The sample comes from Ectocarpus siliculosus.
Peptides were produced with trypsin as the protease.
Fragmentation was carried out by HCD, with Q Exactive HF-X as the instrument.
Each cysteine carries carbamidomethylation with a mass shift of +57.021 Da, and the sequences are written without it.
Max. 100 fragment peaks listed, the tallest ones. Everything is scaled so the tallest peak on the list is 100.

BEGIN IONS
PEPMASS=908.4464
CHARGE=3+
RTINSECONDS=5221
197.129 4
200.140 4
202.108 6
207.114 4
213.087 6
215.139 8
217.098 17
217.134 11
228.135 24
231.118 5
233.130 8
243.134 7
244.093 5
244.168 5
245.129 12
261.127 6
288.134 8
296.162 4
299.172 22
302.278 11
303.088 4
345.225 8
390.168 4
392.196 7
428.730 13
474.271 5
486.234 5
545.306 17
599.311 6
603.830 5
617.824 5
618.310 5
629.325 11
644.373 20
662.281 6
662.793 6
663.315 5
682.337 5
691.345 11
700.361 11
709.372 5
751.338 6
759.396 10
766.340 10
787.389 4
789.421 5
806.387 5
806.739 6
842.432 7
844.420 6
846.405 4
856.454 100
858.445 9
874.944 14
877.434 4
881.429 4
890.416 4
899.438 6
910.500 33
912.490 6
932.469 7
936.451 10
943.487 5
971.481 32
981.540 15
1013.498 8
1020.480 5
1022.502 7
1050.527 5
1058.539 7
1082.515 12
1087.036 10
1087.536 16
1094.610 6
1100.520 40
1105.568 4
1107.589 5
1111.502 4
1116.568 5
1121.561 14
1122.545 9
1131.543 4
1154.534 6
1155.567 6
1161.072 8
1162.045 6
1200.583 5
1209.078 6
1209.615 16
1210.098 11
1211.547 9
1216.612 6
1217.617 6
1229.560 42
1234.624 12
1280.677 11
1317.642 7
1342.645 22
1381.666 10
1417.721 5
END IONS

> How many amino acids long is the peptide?
It has 24 residues.

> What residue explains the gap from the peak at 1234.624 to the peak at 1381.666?
The gap amounts to 147.042; the matching residue is methionine (M) with oxidation at residue mass 147.035.

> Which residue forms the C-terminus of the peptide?
R, that is, arginine.

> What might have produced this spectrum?
LNAFGLKFDDLM(+15.99)IEEDPDVAEAVR
Posterior probability: 0.99

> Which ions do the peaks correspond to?
200.140 a2 | 213.087 internal DP | 215.139 internal IE-CO | 228.135 b2 | 233.130 internal LM(+15.99)-CO | 243.134 internal IE | 261.127 internal LM(+15.99) | 299.172 b3 | 345.225 y3 | 390.168 internal M(+15.99)IE | 428.730 y8²⁺ | 474.271 y4 | 486.234 y9²⁺ | 545.306 y5 | 599.311 b6-NH3 | 617.824 b11²⁺ | 644.373 y6 | 663.315 y12-NH3²⁺ | 682.337 b12-H2O²⁺ | 691.345 b12²⁺ | 759.396 y7 | 856.454 y8 | 971.481 y9 | 1082.515 y10-H2O | 1100.520 y10 | 1121.561 b10 | 1211.547 y11-H2O | 1216.612 b11-H2O | 1217.617 b11-NH3 | 1229.560 y11 | 1234.624 b11 | 1342.645 y12 | 1381.666 b12